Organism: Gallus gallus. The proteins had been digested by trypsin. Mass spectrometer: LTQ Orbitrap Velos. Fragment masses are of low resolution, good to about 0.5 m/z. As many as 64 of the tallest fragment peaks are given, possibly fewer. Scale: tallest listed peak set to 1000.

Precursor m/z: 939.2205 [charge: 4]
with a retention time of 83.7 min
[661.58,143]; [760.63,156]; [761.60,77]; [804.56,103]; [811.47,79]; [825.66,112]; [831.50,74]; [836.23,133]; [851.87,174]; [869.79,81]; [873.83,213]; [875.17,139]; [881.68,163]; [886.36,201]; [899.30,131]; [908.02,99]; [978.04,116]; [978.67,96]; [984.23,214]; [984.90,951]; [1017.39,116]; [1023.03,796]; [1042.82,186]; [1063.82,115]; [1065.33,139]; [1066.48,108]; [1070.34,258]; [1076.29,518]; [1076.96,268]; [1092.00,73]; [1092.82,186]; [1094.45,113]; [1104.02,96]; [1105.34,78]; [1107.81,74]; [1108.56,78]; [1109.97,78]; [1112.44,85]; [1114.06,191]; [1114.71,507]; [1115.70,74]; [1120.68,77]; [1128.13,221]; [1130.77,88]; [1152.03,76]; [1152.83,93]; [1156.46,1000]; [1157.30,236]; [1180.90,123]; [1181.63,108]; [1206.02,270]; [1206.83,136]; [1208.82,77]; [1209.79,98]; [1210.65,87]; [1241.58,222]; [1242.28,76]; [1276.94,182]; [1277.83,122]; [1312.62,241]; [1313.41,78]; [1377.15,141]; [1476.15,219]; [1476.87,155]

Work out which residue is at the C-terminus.
Residue: arginine (R).

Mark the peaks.
m/z 661.58: y6
m/z 760.63: y7
m/z 873.83: y8
m/z 1114.71: y11
m/z 825.66: y15++
m/z 899.30: y16++
m/z 978.04: y18++
m/z 1042.82: y19++
m/z 1156.46: y22++
m/z 1206.02: y23++
m/z 1241.58: y24++
m/z 1276.94: y25++
m/z 851.87: y25+++
m/z 1312.62: y26++
m/z 1377.15: y27++
m/z 1476.15: y29++
m/z 1076.29: y31+++
m/z 1152.03: y33+++
m/z 1180.90: y34+++
m/z 804.56: b7
m/z 1115.70: y11 13C

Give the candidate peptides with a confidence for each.
1. LTSLNC(+57.02)DPTEAAAVGAVEASFKC(+57.02)C(+57.02)SGAIIVLTKSGR: near certain

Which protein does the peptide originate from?
Pyruvate kinase (PKLR, A0A8V0ZG96), residues 563 to 598.